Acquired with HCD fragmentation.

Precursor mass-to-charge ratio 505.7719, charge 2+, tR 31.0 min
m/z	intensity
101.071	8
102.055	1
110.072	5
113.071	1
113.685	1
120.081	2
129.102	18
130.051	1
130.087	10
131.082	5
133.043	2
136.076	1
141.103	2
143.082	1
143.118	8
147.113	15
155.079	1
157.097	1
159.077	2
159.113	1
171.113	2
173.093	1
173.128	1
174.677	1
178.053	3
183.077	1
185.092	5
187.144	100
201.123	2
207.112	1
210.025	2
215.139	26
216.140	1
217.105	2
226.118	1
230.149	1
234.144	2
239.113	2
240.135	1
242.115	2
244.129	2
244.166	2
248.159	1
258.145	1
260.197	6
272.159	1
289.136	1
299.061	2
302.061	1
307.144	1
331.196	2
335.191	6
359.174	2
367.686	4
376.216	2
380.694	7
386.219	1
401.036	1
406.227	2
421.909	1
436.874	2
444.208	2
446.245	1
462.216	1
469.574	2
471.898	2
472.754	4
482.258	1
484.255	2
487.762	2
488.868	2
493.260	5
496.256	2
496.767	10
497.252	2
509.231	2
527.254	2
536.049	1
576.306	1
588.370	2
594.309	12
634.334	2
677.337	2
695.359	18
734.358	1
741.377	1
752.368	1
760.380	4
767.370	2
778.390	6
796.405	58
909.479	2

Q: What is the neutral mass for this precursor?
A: 1009.529 Da = 2 × (m/z − 1.00728).

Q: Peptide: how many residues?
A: It contains 10 residues.

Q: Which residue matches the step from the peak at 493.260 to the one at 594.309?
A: They sit 101.049 apart, and that matches threonine (T) (residue mass 101.048).

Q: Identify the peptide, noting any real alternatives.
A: TLTTTSATSK (99%)

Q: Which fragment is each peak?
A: [(147.113, "y1"), (234.144, "y2"), (335.191, "y3"), (406.227, "y4"), (493.260, "y5"), (594.309, "y6"), (695.359, "y7"), (796.405, "y8"), (909.479, "y9"), (215.139, "b2"), (129.102, "y1-H2O"), (130.087, "y1-NH3"), (576.306, "y6-H2O"), (677.337, "y7-H2O"), (778.390, "y8-H2O"), (446.245, "y9-H2O^2"), (187.144, "a2"), (496.767, "parent-H2O^2"), (497.252, "parent-NH3^2"), (131.082, "int SA-CO"), (159.077, "int SA"), (173.093, "int AT")]

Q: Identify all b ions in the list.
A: b2.

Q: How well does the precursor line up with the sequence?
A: m/z (calc) = 505.7719; error = +0.1 ppm.